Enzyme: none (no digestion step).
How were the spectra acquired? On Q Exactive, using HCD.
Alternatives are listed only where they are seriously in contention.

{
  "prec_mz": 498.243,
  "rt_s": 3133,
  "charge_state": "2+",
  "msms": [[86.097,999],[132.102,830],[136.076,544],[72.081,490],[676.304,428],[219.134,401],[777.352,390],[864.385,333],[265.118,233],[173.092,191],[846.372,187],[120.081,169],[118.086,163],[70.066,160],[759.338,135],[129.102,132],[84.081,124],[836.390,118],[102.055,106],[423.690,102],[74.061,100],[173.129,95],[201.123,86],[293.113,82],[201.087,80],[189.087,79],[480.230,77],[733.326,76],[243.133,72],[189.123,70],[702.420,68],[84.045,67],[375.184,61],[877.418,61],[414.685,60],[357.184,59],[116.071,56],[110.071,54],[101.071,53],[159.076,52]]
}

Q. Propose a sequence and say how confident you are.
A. {"AERFGDTSL": "99%"}

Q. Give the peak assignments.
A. imm L/I (86.097), y1 (132.102), b6 (676.304), y2 (219.134), b7 (777.352), b8 (864.385), a2 (173.092), b8-H2O (846.372), imm F (120.081), b7-H2O (759.338), a8 (836.390), imm E (102.055), b8-H2O^2+ (423.690), imm T (74.061), y2-H2O (201.123), b2 (201.087), int(TS) (189.087), imm E-H2O (84.045), b3 (357.184)

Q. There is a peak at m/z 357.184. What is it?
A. m/z 357.184 represents b3, namely the first 3 residues (AER), charge 1+.